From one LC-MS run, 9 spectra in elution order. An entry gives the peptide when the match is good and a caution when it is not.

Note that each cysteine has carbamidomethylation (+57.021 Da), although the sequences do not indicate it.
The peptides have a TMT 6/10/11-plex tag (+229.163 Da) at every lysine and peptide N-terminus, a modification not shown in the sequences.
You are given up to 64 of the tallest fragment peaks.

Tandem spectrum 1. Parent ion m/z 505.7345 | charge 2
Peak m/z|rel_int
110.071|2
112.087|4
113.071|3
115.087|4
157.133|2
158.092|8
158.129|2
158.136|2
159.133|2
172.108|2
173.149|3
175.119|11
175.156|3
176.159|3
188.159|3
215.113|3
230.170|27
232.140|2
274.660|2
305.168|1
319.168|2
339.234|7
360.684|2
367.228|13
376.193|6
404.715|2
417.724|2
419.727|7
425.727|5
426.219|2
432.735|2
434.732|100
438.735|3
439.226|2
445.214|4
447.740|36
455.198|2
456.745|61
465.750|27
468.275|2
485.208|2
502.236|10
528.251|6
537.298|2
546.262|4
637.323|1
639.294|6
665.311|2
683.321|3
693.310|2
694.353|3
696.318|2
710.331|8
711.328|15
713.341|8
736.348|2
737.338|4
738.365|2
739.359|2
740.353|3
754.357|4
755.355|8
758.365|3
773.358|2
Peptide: HTS[Phospho]GSGR [high, 98%]
Identified fragments: 456.75 precursor-H3PO4(2+); 230.17 whole tag; 367.23 b1; 175.12 y1; 158.09 y1-NH3; 339.23 a1; 376.19 y4; 546.26 y6-H3PO4; 112.09 Imm-R-NH3; 445.21 y5-H3PO4; 215.11 y2-NH3; 537.30 b3-H3PO4; 468.28 b2; 738.37 b6-H3PO4; 319.17 y3; 110.07 Imm-H; 232.14 y2

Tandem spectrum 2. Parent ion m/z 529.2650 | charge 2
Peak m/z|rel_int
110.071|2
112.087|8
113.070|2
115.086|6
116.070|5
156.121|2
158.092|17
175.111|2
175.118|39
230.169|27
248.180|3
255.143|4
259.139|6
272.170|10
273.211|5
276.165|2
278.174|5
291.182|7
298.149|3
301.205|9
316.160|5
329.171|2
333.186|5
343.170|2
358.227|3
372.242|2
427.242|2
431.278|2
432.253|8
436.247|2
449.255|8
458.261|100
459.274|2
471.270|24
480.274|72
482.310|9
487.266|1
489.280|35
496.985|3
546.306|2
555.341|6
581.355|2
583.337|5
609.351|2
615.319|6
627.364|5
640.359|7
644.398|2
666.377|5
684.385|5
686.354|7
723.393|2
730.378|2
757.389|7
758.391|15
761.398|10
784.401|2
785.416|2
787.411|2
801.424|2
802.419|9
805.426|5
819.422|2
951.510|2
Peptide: AGTS[Phospho]VGTR [fairly high, 95%]
Identified fragments: 480.27 precursor-H3PO4(2+); 175.12 y1; 230.17 whole tag; 158.09 y1-NH3; 301.21 b1; 432.25 y4; 112.09 Imm-R-NH3; 259.14 y2-NH3; 684.39 b6-H3PO4; 273.21 a1; 316.16 y3-NH3; 627.36 b5-H3PO4; 333.19 y3; 358.23 b2; 276.17 y2; 459.27 b3; 431.28 a3

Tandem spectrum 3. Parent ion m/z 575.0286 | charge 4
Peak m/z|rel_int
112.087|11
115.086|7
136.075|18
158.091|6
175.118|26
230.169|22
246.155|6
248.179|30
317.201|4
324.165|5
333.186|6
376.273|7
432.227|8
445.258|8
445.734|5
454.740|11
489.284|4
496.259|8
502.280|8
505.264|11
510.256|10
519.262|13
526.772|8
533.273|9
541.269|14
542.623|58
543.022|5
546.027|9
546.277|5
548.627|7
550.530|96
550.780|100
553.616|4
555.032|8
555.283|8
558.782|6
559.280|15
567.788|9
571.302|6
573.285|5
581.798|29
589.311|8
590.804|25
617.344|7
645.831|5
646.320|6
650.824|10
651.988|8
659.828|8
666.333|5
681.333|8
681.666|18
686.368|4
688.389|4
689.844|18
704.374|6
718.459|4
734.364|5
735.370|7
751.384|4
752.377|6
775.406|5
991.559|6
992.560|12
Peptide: SGAGSYREPPSPS[Phospho]RPESAR [low, 50%]; or SGAGSYREPPS[Phospho]PSRPESAR [low, 45%]
The peaks do not settle the modification site.
Identified fragments for the first candidate: 550.78 precursor-H3PO4(4+) 13C; 550.53 precursor-H3PO4(4+); 581.80 y11-H3PO4(2+); 175.12 y1; 230.17 whole tag; 136.08 Imm-Y; 559.28 y5; 541.27 y5-H2O; 519.26 b8(2+); 454.74 b7(2+); 112.09 Imm-R-NH3; 650.82 b11-H2O(2+); 510.26 b8-H2O(2+); 533.27 y10-H3PO4(2+); 567.79 b9(2+); 589.31 b5; 445.26 b3; 659.83 b11(2+); 502.28 b4; 646.32 y12-H3PO4(2+); 158.09 y1-NH3; 752.38 b6; 246.16 y2; 571.30 b5-H2O; 558.78 b9-H2O(2+); 333.19 y3; 445.73 b7-H2O(2+); 734.36 b6-H2O; 317.20 b1

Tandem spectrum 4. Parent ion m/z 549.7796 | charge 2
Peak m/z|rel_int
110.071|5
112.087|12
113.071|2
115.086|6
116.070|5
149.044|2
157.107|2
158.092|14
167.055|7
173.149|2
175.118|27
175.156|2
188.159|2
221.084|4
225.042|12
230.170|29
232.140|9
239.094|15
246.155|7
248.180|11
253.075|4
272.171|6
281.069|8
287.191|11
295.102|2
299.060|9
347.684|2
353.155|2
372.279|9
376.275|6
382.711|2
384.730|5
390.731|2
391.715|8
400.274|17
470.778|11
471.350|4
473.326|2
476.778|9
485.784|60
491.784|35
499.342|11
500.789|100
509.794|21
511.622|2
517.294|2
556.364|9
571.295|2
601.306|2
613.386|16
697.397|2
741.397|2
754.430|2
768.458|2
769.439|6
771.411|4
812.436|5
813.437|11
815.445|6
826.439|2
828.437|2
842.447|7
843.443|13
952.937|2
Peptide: GLVGGSS[Phospho]GR [medium, 75%]; or GLVGGS[Phospho]SGR [very low, 25%]
The peaks do not settle the modification site.
Identified fragments for the first candidate: 500.79 precursor-H3PO4(2+); 230.17 whole tag; 175.12 y1; 400.27 b2; 613.39 b5; 158.09 y1-NH3; 112.09 Imm-R-NH3; 287.19 b1; 499.34 b3; 232.14 y2; 372.28 a2; 556.36 b4; 769.44 b7-H3PO4; 471.35 a3; 601.31 y7-H3PO4; 157.11 y1-H2O

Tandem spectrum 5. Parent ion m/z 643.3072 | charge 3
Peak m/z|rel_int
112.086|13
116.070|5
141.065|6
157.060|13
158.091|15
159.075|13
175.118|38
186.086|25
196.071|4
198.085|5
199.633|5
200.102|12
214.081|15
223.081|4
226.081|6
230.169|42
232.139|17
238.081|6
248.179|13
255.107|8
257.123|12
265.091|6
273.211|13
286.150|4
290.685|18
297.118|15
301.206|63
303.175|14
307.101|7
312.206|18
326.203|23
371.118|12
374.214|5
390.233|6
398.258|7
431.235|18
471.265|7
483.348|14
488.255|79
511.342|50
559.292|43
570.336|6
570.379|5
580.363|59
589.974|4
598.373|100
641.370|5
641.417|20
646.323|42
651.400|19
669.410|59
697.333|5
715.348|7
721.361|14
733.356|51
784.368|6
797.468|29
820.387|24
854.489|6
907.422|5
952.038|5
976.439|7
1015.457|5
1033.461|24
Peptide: APLSAQGS[Phospho]SSSSAGGAAGR [medium, 65%]; or APLSAQGSS[Phospho]SSSAGGAAGR [very low, 35%]
The peaks do not settle the modification site.
Identified fragments for the first candidate: 598.37 b4; 488.26 y6; 301.21 b1; 669.41 b5; 580.36 b4-H2O; 733.36 y9; 511.34 b3; 559.29 y7; 646.32 y8; 230.17 whole tag; 175.12 y1; 797.47 b6; 186.09 int. QG; 1033.46 y13-H3PO4; 820.39 y10; 641.42 a5; 651.40 b5-H2O; 431.24 y5; 232.14 y2; 158.09 y1-NH3; 483.35 a3; 303.18 y3; 159.08 int. SA; 273.21 a1; 112.09 Imm-R-NH3; 257.12 int. AQG; 200.10 int. AQ; 976.44 y12-H3PO4; 715.35 y9-H2O; 398.26 b2; 854.49 b7; 141.07 int. SA-H2O; 907.42 y11; 570.38 a4; 374.21 y4; 286.15 y3-NH3

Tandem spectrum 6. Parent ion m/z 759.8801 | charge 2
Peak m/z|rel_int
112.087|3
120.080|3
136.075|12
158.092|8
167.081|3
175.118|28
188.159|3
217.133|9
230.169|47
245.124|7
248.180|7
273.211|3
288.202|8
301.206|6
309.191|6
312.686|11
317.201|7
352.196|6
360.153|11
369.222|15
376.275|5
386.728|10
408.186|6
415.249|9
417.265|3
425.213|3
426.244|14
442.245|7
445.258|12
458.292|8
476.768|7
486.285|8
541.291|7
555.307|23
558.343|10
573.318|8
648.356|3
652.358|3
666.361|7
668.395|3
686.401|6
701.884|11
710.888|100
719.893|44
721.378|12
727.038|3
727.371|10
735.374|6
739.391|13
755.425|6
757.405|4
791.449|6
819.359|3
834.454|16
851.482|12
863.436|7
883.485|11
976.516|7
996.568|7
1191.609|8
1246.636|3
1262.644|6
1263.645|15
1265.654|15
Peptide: SQLQS[Phospho]QLYSR [high, 99%]
Identified fragments: 710.89 precursor-H3PO4(2+); 230.17 whole tag; 175.12 y1; 445.26 b2; 136.08 Imm-Y; 883.49 b6-H3PO4; 558.34 b3; 158.09 y1-NH3; 996.57 b7-H3PO4; 666.36 y5; 976.52 y8-H3PO4; 317.20 b1; 863.44 y7-H3PO4; 245.12 y2-NH3; 686.40 b4; 755.43 b5-H3PO4; 408.19 y3-NH3; 735.37 y6-H3PO4; 112.09 Imm-R-NH3; 417.27 a2; 668.40 b4-H2O; 425.21 y3

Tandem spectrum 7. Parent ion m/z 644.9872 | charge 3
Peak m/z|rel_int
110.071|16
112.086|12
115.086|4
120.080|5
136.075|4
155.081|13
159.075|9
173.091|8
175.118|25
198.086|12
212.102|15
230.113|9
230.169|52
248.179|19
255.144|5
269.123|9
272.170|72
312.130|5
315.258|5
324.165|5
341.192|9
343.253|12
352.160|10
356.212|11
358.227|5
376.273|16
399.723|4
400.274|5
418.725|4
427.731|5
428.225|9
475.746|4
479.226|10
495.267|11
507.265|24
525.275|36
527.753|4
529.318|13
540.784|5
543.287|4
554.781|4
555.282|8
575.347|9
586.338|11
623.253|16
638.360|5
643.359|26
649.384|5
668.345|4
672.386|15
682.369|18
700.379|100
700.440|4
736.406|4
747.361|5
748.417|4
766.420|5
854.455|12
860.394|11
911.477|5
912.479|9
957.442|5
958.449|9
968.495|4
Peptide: LGEGGGPGGGTGALPSS[Phospho]PR [high, 98%]
Identified fragments: 700.38 b6; 272.17 y2; 230.17 whole tag; 525.28 y5-H3PO4; 643.36 b5; 175.12 y1; 682.37 b6-H2O; 623.25 y5; 212.10 int. GGP; 672.39 a6; 155.08 int. GP; 529.32 b3; 343.25 b1; 854.46 b8; 112.09 Imm-R-NH3; 586.34 b4; 159.08 int. GT; 230.11 int. TGA; 428.23 y4-H3PO4; 341.19 y3-H3PO4; 269.12 int. GGGP; 638.36 y6-H3PO4; 400.27 b2; 255.14 y2-NH3; 911.48 b9; 312.13 y5(2+); 315.26 a1; 766.42 y8-H3PO4; 968.50 b10

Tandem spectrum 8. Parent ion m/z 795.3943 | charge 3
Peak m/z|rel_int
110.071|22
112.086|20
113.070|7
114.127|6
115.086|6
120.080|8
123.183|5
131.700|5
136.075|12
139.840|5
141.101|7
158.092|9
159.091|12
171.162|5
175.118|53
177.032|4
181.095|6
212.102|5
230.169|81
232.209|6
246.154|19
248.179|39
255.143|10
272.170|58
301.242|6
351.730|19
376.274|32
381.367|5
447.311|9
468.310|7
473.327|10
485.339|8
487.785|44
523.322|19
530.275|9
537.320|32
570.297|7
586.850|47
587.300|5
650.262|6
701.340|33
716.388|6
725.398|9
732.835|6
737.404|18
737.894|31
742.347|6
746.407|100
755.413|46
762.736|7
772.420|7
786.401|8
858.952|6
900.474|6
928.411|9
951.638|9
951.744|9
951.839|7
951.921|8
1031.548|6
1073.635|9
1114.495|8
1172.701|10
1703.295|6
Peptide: KDSAGGVVWADGDSAGT[Phospho]PR [medium, 80%]; or KDSAGGVVWADGDS[Phospho]AGTPR [very low, 20%]
The peaks do not settle the modification site.
Identified fragments for the first candidate: 230.17 whole tag; 272.17 y2; 175.12 y1; 586.85 b8(2+); 487.79 b6(2+); 537.32 b7(2+); 112.09 Imm-R-NH3; 351.73 b2(2+); 159.09 Imm-W; 1172.70 b8; 255.14 y2-NH3; 928.41 y10-H3PO4; 1073.64 b7; 158.09 y1-NH3; 1114.50 y11-H3PO4; 762.74 precursor-H3PO4(3+); 570.30 y6-H3PO4; 650.26 y6-H2O; 742.35 y8-H3PO4; 858.95 b13(2+)

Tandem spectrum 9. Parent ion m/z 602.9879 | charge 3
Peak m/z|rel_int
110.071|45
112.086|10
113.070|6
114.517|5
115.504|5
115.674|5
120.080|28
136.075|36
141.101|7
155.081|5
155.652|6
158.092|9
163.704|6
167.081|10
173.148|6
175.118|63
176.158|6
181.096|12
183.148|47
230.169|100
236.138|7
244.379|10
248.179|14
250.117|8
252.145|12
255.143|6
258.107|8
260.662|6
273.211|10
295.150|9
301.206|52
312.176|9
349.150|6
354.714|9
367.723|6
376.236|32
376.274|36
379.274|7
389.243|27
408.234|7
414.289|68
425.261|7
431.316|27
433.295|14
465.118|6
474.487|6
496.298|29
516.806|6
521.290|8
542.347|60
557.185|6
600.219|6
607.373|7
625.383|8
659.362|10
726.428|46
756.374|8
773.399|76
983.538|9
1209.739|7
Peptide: ALQTT[Phospho]PINYAIHR [medium, 80%]; or ALQT[Phospho]TPINYAIHR [very low, 20%]
The peaks do not settle the modification site.
Identified fragments for the first candidate: 230.17 whole tag; 773.40 y6; 414.29 b2; 175.12 y1; 542.35 b3; 301.21 b1; 726.43 b5-H3PO4; 110.07 Imm-H; 136.08 Imm-Y; 496.30 y4; 112.09 Imm-R-NH3; 273.21 a1; 659.36 y5; 312.18 y2; 295.15 y2-NH3; 158.09 y1-NH3; 983.54 y8; 625.38 b4-H2O; 756.37 y6-NH3; 425.26 y3; 408.23 y3-NH3; 349.15 int. NYA

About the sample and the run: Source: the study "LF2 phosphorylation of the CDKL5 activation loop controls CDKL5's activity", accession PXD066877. Biological source: Chlamydomonas reinhardtii. The sample: method: TMT 6-plex, Q Exactive Plus. enzyme=trypsin. Ion dissociation was performed by HCD.